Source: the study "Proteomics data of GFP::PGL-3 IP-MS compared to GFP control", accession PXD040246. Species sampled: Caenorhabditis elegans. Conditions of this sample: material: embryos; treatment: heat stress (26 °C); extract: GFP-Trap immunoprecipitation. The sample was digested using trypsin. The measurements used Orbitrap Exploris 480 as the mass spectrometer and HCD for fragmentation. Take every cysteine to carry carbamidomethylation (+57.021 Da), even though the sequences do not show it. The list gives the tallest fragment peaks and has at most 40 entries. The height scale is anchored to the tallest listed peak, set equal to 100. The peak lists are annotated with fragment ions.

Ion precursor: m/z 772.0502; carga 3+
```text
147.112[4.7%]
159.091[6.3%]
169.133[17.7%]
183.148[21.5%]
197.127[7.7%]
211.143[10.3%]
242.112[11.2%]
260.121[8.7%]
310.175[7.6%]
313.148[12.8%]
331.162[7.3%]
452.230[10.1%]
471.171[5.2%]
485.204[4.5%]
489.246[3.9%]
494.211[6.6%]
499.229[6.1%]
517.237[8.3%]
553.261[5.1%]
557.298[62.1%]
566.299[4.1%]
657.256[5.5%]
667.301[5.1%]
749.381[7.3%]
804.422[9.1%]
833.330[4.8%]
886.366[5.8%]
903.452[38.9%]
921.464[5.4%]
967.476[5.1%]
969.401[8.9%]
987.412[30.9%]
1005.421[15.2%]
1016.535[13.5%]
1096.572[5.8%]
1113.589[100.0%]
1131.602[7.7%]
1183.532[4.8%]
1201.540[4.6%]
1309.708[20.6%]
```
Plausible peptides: no peptide assigned
Measured neutral mass: 2313.129 Da